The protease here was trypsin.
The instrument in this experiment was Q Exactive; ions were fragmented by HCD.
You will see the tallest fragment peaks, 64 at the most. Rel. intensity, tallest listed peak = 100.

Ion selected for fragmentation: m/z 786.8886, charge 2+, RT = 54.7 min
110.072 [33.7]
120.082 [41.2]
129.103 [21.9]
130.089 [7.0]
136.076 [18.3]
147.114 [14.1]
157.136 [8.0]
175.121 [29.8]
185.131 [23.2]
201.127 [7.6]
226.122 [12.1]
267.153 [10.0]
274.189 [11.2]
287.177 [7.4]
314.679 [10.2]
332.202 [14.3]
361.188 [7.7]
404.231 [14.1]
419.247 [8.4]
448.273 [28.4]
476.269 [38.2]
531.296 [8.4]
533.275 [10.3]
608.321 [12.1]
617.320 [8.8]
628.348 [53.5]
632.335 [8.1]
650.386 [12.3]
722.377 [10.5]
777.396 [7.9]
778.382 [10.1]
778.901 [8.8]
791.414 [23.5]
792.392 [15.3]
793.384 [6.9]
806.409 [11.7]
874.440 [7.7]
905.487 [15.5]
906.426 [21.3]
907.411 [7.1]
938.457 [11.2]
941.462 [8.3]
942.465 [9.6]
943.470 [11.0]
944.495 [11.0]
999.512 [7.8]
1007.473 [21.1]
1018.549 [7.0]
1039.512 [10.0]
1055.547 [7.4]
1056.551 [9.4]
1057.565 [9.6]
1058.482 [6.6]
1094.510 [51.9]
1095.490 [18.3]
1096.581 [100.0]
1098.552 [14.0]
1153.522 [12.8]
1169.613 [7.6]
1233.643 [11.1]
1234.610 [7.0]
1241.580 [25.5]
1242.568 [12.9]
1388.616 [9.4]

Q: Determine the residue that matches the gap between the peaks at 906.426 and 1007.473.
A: The two peaks differ by 101.047; this matches threonine (T), residue mass 101.048.

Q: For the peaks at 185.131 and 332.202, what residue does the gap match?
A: The peaks are 147.071 apart, matching phenylalanine (F) with residue mass 147.068.

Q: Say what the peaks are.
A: 175.12 [y1 +R]; 404.23 [y4 +GTA]; 533.28 [y5 +E]; 632.34 [y6 +V]; 792.39 [y7 +C[+57.0215]]; 906.43 [y8 +N]; 1007.47 [y9 +T]; 1094.51 [y10 +S]; 1241.58 [y11 +F]; 185.13 [b2 +IA]; 332.20 [b3 +F]; 157.14 [a2]; 778.38 [p-NH3++]; 120.08 [imm(F)]

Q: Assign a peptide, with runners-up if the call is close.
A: IAFFSTNC[+57.0215]VEGTAR
ID confidence: very high
Also possible: none found

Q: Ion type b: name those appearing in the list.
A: b2 and b3.

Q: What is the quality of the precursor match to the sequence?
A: Theoretical m/z 786.8774; mass error +14.2 ppm.

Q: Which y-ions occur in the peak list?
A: y1, y4, y5, y6, y7, y8, y9, y10 and y11.

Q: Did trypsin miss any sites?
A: The peptide contains none.